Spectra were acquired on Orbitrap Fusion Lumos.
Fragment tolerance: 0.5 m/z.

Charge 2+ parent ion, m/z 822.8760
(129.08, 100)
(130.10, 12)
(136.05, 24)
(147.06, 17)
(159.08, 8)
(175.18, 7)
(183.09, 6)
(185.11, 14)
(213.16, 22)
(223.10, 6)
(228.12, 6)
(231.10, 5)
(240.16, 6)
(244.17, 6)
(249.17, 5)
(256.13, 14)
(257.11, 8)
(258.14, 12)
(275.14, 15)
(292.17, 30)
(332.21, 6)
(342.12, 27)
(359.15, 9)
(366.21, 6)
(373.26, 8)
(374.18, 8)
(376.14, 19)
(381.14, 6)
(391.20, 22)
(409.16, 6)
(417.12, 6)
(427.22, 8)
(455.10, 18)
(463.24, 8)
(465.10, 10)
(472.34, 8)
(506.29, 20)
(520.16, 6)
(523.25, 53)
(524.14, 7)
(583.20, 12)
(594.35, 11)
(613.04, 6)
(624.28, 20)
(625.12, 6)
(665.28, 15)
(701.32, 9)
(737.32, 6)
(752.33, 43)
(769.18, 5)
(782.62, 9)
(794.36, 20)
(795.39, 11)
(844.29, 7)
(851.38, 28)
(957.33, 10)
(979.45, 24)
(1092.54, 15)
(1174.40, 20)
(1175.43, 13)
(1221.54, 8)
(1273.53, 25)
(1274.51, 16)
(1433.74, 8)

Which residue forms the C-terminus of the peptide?
Lysine (K).

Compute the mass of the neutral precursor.
1643.737 Da, obtained as 2 × (m/z − 1.00728).

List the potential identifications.
YKVCNY[Phospho]GLTFTQK
Match probability: 0.98

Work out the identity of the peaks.
y1	147.06
y3	376.14
y4	523.25
y5	624.28
y6	737.32
y7	794.36
b2	292.17
b3	391.20
b6	851.38
y1-H2O	129.08
y2-NH3	258.14
y3-NH3	359.15
y4-NH3	506.29
b3-H2O	373.26
y2 or b2-NH3	275.14
y4+i	524.14
y5+i	625.12
y7+i	795.39

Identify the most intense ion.
The peak at m/z 129.08 comes from y1-H2O, that is, the last residue (K), charge 1+ after loss of water.